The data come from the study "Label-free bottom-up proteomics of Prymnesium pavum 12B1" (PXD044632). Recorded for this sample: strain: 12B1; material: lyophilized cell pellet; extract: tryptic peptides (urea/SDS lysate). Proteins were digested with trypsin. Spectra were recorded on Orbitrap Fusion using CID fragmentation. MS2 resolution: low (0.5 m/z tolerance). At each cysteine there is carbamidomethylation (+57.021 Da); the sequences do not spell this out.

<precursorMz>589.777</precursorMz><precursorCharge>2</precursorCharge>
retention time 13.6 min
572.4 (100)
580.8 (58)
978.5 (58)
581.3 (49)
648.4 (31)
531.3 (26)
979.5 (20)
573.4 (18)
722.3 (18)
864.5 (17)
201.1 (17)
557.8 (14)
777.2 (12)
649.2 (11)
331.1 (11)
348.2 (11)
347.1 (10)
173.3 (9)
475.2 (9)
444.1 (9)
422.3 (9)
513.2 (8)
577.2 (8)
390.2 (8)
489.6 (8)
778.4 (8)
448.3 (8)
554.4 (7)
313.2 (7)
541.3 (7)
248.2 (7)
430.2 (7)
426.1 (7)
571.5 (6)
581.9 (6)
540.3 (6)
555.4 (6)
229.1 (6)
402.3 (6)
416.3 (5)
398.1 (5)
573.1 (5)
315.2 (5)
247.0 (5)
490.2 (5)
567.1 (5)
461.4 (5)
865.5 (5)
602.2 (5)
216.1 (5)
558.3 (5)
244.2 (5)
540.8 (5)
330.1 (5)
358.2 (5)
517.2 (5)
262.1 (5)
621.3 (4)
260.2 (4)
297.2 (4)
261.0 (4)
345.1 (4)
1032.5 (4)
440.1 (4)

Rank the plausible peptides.
VTNSEAEEATK (near certain)

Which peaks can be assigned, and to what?
580.8 → precursor-18^2+
978.5 → y_9
648.4 → y_6
531.3 → b_5
979.5 → y_9 isotope
864.5 → y_8
201.1 → b_2
777.2 → y_7
649.2 → y_6 isotope
173.3 → a_2
513.2 → b_5-18
577.2 → y_5
778.4 → y_7 isotope
448.3 → y_4
248.2 → y_2
430.2 → y_4-18
540.3 → y_10^2+
402.3 → b_4
315.2 → b_3
865.5 → y_8 isotope
602.2 → b_6
297.2 → b_3-18
1032.5 → b_10

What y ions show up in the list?
y2, y4, y5, y6, y7, y8, y9 and y10.